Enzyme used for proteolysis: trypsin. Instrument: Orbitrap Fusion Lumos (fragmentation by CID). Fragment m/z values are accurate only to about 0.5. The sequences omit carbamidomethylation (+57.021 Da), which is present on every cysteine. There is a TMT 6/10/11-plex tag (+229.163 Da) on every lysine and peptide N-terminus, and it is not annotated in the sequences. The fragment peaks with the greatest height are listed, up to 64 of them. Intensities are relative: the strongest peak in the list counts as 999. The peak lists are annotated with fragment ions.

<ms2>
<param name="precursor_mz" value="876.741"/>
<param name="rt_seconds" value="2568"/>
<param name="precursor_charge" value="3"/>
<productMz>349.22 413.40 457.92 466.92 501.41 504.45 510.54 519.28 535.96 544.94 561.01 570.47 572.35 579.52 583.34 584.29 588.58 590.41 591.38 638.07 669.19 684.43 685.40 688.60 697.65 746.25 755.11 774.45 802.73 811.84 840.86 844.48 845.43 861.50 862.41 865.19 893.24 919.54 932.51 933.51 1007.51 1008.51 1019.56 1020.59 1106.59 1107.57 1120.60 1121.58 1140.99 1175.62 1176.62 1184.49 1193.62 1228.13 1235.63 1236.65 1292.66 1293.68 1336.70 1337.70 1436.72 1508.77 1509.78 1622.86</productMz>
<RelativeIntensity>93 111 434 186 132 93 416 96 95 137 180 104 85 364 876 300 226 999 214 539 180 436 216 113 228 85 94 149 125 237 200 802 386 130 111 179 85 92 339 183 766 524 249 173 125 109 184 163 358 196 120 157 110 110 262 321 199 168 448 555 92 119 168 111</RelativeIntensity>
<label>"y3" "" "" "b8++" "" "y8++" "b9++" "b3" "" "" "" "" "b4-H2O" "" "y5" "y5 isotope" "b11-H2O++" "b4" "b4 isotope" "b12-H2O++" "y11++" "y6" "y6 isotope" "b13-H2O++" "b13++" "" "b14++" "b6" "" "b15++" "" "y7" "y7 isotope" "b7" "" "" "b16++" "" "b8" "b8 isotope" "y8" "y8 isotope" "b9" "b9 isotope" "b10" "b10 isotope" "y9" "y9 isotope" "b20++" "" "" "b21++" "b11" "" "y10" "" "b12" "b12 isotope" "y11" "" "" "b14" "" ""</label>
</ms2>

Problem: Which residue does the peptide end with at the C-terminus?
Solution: That is arginine (R).

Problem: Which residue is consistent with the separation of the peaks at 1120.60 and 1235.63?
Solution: The distance between the peaks is 115.03, which fits the residue mass of aspartate (D), 115.03.

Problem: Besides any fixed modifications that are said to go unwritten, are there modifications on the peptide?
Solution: Negative.

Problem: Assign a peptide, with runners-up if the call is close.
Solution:
1. DSSAPSSASSSVTDLYCTPHSSR [0.99]

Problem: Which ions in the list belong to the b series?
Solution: b3, b4, b6, b7, b8, b9, b10, b11, b12, b13, b14, b15, b16, b20 and b21.

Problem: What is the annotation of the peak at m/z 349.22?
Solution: The identity of the m/z 349.22 peak is y3: the last 3 residues (SSR), charge 1+.

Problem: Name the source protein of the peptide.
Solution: Isoform 3 of COP9 signalosome complex subunit 1 (GPS1, Q13098-6), residues 30 to 52.

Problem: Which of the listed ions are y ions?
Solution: y3, y5, y6, y7, y8, y9, y10 and y11.